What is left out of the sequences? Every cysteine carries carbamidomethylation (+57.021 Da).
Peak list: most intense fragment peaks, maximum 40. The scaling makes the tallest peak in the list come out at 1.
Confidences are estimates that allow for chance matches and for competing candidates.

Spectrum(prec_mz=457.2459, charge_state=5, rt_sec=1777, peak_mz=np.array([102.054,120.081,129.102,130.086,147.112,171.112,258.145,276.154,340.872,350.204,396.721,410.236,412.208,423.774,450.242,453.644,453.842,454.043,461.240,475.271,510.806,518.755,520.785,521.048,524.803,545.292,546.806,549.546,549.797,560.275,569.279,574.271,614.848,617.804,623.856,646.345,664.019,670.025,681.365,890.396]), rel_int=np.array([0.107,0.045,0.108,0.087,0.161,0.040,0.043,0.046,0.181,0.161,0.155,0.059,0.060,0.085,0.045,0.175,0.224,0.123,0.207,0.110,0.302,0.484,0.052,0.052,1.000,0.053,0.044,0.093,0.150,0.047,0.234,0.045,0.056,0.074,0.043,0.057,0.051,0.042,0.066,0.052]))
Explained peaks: y1 +K = 147.112; y2 +E = 276.154; y7(2+) = 396.721; y8(2+) +E = 461.240; y9(2+) +D = 518.755; y10(2+) +T = 569.279; y11(2+) +P = 617.804; y11(3+) = 412.208; b8(2+) = 475.271; b9(2+) +V = 524.803; b9(3+) = 350.204; b11(2+) +PT = 623.856; b12(2+) +D = 681.365; y1-18 = 129.102; y1-17 = 130.086; y2-18 = 258.145; y10-18(2+) = 560.275; b11-18(2+) = 614.848; p-18(5+) = 453.644; p-17(5+) = 453.842; internal AV = 171.112; E immonium = 102.054; F immonium = 120.081; p-17(5+) isotope = 454.043
Putative peptide: SDLRHLRAVPTDEARAFAEK - fairly high, 90%
PTMs: none
Calculated mass: 2281.1927 Da
Error: +0.2 ppm
Explained intensity: 74%
Observed mass: 2281.193 Da

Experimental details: The origin of the sample is Homo sapiens. Enzyme: trypsin. Fragmented by HCD.